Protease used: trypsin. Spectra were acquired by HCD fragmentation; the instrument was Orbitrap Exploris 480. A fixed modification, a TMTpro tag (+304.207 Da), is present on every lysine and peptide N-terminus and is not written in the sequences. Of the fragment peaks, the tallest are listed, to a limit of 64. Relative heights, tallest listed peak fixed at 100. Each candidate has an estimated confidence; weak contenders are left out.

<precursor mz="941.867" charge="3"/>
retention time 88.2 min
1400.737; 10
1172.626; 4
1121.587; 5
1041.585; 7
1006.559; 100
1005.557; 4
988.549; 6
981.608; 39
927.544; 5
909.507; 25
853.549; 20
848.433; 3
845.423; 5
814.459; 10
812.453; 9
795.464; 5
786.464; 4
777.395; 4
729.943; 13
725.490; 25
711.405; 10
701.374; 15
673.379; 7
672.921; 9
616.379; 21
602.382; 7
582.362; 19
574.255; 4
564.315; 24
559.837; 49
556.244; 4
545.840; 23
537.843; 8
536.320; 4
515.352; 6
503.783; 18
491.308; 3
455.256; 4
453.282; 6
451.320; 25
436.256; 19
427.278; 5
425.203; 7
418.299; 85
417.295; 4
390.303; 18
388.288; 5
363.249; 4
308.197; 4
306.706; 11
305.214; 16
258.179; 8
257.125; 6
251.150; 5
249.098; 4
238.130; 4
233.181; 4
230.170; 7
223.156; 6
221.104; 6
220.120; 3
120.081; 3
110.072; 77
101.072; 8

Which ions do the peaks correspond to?
451.320 y1 +K
582.362 y2 +M
711.405 y3 +E
812.453 y4 +T
909.507 y5 +P
455.256 y5 2+
1006.559 y6 +P
503.783 y6 2+
1121.587 y7 +D
418.299 b1 +L
515.352 b2 +P
725.490 b4 +PI
853.549 b5 +Q
981.608 b6 +Q
559.837 b7 2+ +H
616.379 b8 2+ +I
672.921 b9 2+ +L
729.943 b10 2+ +N
795.464 b11 2+ +M
988.549 y6-H2O
786.464 b11-H2O 2+
390.303 a1
223.156 internal HI-CO
251.150 internal HI
257.125 internal QQ
308.197 internal PPI
425.203 internal PPTE
436.256 internal PPIQ
556.244 internal PPTEM
564.315 internal PPIQQ
701.374 internal PPIQQH
101.072 imm Q
110.072 imm H
305.214 cleaved tag

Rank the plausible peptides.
{"LPPIQQHILNMLDPPTEMK": "confident"}

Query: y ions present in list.
y1, y2, y3, y4, y5, y6 and y7.

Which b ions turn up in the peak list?
b1, b2, b4, b5, b6, b7, b8, b9, b10 and b11.